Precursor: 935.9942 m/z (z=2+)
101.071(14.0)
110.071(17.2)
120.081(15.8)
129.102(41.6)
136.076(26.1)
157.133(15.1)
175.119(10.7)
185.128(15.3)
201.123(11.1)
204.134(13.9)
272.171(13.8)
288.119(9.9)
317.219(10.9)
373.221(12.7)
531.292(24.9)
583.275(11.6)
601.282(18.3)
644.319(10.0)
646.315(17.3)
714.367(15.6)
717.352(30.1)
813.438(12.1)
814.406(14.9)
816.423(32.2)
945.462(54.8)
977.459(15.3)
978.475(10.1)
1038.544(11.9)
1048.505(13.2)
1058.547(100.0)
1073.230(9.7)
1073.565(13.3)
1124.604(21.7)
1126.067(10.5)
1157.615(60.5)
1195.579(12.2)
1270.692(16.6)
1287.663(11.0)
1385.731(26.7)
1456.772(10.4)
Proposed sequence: ALETADLVLEVADASTPR (99%)
Explained intensity: 63%; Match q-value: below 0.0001; Organism: Akkermansia muciniphila
Peak annotations: 157.133 = a2, 175.119 = y1, 185.128 = b2, 272.171 = y2, 288.119 = internal TAD, 373.221 = y3, 531.292 = y5, 583.275 = b6-H2O, 601.282 = b6, 646.315 = y6, 714.367 = b7, 717.352 = y7, 813.438 = b8, 816.423 = y8, 945.462 = y9, 1058.547 = y10, 1157.615 = y11, 1270.692 = y12, 1385.731 = y13, 1456.772 = y14

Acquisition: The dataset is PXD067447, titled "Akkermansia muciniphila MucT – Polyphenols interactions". Origin (species): Akkermansia muciniphila ATCC BAA-835. Sample conditions: strain: MucT (ATCC BAA-835); material: cells; medium: basal medium; treatment: vehicle control; time: 21 h. Digestion protease: trypsin. These are HCD spectra acquired on Orbitrap Exploris 480.